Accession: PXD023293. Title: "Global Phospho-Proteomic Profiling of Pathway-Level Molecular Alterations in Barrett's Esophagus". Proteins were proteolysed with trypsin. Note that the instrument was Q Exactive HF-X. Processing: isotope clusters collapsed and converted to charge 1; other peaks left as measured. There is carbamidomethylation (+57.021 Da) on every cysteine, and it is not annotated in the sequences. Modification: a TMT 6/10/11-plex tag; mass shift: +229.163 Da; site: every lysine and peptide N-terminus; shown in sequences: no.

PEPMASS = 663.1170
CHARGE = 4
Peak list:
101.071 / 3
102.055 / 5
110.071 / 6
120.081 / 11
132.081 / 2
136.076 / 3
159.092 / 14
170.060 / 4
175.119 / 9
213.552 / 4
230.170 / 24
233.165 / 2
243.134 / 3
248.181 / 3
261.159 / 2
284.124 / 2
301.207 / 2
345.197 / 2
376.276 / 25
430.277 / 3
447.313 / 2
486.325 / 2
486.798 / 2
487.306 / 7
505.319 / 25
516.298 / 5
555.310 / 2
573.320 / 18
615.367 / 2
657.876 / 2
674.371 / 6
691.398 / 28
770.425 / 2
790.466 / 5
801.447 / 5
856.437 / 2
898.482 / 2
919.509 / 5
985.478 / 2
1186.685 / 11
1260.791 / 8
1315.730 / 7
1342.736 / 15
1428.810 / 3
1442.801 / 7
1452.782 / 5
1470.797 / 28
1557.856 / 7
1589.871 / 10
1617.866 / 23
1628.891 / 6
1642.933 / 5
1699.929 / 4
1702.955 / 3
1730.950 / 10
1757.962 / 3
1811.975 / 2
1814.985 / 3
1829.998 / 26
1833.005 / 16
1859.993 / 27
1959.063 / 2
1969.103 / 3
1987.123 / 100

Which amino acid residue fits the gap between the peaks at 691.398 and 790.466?
Measured gap 99.068 versus residue mass 99.068: a match to valine (V).

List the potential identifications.
AGGTGPGEEKQFLEVWEK
Probability: 99%

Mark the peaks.
376.276 y1+ +K | 505.319 y2+ +E | 691.398 y3+ +W | 790.466 y4+ +V | 919.509 y5+ +E | 301.207 b1+ +A | 516.298 b4+ +GGT | 573.320 b5+ +G | 856.437 b8+ +PGE | 985.478 b9+ +E | 1342.736 b10+ +K | 1470.797 b11+ +Q | 1617.866 b12+ +F | 1730.950 b13+ +L | 1859.993 b14+ +E | 1959.063 b15+ +V | 487.306 y2-H2O+ | 674.371 y3-NH3+ | 555.310 b5-H2O+ | 1452.782 b11-H2O+ | 1442.801 a11+ | 1589.871 a12+ | 1702.955 a13+ | 233.165 internal FL-CO | 243.134 internal LE | 261.159 internal FL | 284.124 internal PGE | 486.325 internal KQ | 615.367 internal EKQ | 770.425 internal PGEEK | 898.482 internal PGEEKQ | 101.071 immonium Q | 102.055 immonium E | 120.081 immonium F | 159.092 immonium W | 230.170 cleaved tag

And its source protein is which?
Acylamino-acid-releasing enzyme (APEH, P13798), residues 109 to 126.